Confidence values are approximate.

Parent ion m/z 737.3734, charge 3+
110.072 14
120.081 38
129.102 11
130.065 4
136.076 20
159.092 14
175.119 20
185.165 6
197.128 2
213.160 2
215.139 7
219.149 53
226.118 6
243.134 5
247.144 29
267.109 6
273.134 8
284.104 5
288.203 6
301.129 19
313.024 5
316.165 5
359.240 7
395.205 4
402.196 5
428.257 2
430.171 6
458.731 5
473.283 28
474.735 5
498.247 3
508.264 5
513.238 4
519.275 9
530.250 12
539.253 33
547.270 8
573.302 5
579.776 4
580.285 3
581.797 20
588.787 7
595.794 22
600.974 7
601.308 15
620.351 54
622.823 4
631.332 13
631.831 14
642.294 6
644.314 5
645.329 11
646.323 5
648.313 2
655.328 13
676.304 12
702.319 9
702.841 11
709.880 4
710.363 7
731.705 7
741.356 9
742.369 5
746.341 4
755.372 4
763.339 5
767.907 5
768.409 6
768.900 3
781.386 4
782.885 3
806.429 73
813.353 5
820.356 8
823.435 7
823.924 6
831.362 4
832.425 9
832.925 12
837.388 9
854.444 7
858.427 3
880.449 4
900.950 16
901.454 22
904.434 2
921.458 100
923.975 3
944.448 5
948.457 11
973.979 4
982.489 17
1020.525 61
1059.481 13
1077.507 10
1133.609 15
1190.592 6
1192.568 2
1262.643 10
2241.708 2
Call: FVYHESGKEIVDWFNALR
Confidence: almost certain
PTMs: none; Molecular formula: C104H148N26O28; Calculated mass: 2209.0956 Da; Mass error: +1.2 ppm; Share of listed intensity explained: 80%; Bonds covered: 16 of 17; Source protein: Arf-GAP with dual PH domain-containing protein 2 (ADAP2, Q9NPF8); Taxon: Homo sapiens; Precursor neutral mass: 2209.098 Da; Stretches of unproven order: F1-V2
Matched peaks: {"921.458": "y7", "806.429": "y6", "1020.525": "y8", "620.351": "y5", "219.149": "a2", "120.081": "immonium F", "539.253": "b9++", "247.144": "b2", "473.283": "y4", "901.454": "y15++ M+1", "595.794": "b10++", "175.119": "y1", "136.076": "immonium Y", "301.129": "int YH", "982.489": "y16++", "900.950": "y15++", "1133.609": "y9", "601.308": "y15+++ M+1", "631.831": "y10++", "110.072": "immonium H", "159.092": "immonium W", "655.328": "y16+++", "1059.481": "b9-H2O", "676.304": "b5", "530.250": "b9-H2O++", "832.925": "y14++ M+1", "702.841": "b12++", "948.457": "b8", "645.329": "b11++", "1262.643": "y10", "1077.507": "b9", "832.425": "y14++", "519.275": "a4", "547.270": "b4", "820.356": "b7", "273.134": "int YH-CO", "600.974": "y15+++", "731.705": "precursor-NH3+++", "359.240": "y3", "215.139": "int EI-CO", "430.171": "int YHE", "288.203": "y2", "267.109": "int HE", "768.409": "y13++ M+1", "185.165": "int IV-CO", "1190.592": "b10", "767.907": "y13++", "243.134": "int EI", "763.339": "b6", "474.735": "b8++", "402.196": "int ESGK", "622.823": "y10-H2O++", "395.205": "y6-NH3++", "973.979": "y16-NH3++", "213.160": "int IV", "904.434": "y7-NH3", "648.313": "a5"}

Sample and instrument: Sample source (organism): Homo sapiens. The technique used to fragment the peptides was HCD.